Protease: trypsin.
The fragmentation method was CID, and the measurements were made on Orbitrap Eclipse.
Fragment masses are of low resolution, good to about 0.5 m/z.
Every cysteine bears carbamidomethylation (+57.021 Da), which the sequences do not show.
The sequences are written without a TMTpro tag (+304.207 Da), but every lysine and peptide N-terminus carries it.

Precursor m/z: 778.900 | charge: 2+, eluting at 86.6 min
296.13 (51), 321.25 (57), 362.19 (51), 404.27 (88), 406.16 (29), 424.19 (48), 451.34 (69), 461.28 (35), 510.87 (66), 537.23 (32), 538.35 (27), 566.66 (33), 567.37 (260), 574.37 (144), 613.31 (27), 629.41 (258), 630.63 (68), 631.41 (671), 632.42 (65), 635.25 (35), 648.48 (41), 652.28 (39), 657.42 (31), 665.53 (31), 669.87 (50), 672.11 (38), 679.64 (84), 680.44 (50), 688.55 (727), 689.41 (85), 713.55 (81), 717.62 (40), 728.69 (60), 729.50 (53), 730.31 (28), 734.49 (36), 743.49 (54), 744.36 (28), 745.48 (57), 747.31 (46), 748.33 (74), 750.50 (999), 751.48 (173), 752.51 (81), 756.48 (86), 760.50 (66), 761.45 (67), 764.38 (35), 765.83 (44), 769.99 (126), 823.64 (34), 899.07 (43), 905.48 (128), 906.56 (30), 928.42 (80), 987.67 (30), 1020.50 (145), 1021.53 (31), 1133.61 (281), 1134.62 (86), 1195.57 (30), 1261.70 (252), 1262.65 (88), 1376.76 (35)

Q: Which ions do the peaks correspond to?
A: b(8)+ = 1133.61, b(4)+ = 629.41, b(9)+ = 1261.70, b(7)+ = 1020.50, b(6)+ = 905.48, precursor-H2O++ = 769.99, b(9)+ M+1 = 1262.65, b(8)+ M+1 = 1134.62, y(7)+ = 928.42, y(2)+ = 296.13, b(1)+ = 362.19, y(3)+ = 424.19, y(5)+ = 652.28, y(5)-NH3+ = 635.25, y(6)-NH3+ = 764.38, y(4)+ = 537.23, b(7)+ M+1 = 1021.53, b(6)+ M+1 = 906.56, y(10)+ = 1195.57, y(3)-H2O+ = 406.16

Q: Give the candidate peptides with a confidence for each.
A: GPGIFEDLQNY (high, 99%)

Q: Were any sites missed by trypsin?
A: The peptide contains none.

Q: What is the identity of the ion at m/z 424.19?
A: m/z 424.19 is identified as y(3)+, representing the last 3 residues (QNY), charge 1+.